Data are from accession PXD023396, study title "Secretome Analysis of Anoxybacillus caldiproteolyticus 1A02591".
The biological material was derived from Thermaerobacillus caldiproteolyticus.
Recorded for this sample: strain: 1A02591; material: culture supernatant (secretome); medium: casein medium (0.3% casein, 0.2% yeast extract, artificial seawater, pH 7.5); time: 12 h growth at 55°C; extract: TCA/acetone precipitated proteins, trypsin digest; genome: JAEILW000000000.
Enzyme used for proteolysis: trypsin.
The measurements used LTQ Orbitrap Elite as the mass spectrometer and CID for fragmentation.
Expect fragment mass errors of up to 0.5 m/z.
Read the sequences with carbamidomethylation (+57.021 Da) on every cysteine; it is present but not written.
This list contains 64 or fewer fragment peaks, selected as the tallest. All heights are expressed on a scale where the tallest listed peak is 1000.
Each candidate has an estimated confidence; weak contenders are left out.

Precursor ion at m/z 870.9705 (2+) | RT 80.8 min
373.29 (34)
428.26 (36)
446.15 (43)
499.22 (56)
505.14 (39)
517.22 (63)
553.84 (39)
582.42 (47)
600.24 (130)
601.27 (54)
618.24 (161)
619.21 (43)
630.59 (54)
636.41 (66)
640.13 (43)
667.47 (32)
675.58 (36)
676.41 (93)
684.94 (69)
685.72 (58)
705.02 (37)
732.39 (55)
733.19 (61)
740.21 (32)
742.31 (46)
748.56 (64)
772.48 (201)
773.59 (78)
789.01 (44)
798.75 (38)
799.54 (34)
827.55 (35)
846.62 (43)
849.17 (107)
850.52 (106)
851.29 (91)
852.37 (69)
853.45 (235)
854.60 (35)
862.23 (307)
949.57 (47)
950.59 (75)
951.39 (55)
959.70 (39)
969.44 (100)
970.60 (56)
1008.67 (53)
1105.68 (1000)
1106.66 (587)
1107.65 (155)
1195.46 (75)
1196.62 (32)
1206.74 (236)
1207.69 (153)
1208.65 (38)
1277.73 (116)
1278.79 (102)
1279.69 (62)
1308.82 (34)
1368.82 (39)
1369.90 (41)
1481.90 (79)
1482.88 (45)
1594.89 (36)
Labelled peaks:
373.29 → y(3) +LIK
772.48 → y(8)
1008.67 → y(10) +HV
1105.68 → y(11) +P
1206.74 → y(12) +T
1277.73 → y(13) +A
705.02 → y(14)++ +M
748.56 → y(15)++ +S
827.55 → y(17)++ +GT
636.41 → b(7)
733.19 → b(8) +P
969.44 → b(10) +HV
1481.90 → b(16)
1594.89 → b(17) +I
667.47 → y(7)-H2O
446.15 → b(5)-H2O
517.22 → b(6)-H2O
618.24 → b(7)-H2O
862.23 → parent-H2O++
773.59 → y(8) 13C
970.60 → b(10) 13C
1106.66 → y(11) 13C
1207.69 → y(12) 13C
1278.79 → y(13) 13C
1482.88 → b(16) 13C
Interpretation: SGTSMATPHVSGALALIK
Est. probability: 99%
Next best: -
Modified residues: none | Calculated monoisotopic mass: 1739.9240 Da | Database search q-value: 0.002 | From protein: Major intracellular serine protease (HNR31_003402, A0A7V9Z9R1) | Residues: 248-265 | Observed mass: 1739.926 Da | Order not shown by the fragments: G2-T3, H9-V10, S11-A15